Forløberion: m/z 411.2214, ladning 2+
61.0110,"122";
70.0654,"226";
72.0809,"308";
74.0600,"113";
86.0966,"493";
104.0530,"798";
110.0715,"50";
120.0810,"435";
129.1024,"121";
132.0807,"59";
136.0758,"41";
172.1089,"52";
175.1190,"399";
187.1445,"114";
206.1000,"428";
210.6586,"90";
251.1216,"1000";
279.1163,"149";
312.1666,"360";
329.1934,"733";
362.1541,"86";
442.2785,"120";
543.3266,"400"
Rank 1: MFTIPGR
Confidence in the match: high
Modified residues: none
Elemental formula: C37H60N10O9S
Calculated mass: 820.4265 Da
Precursor error: +2.1 ppm
Intensity explained: 79%
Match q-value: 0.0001
Protein match: Eukaryotic translation initiation factor 3 subunit 7 (TGVEG_317720B, V4YY60)
Neutral mass: 820.428 Da
Order not fixed by the main ion series: M1-F2, P5-G6
Identified fragments: a2 (251.1216); immonium M (104.0530); y3 (329.1934); immonium L/I (86.0966); immonium F (120.0810); y5 (543.3266); y1 (175.1190); y3-NH3 (312.1666); immonium P (70.0654); b2 (279.1163); y4 (442.2785); immonium T (74.0600); b3-H2O (362.1541)

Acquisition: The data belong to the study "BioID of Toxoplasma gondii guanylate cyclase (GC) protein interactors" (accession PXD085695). The sample originates from Toxoplasma gondii RH. Proteins were digested with trypsin. The experiment used Q Exactive as its mass spectrometer.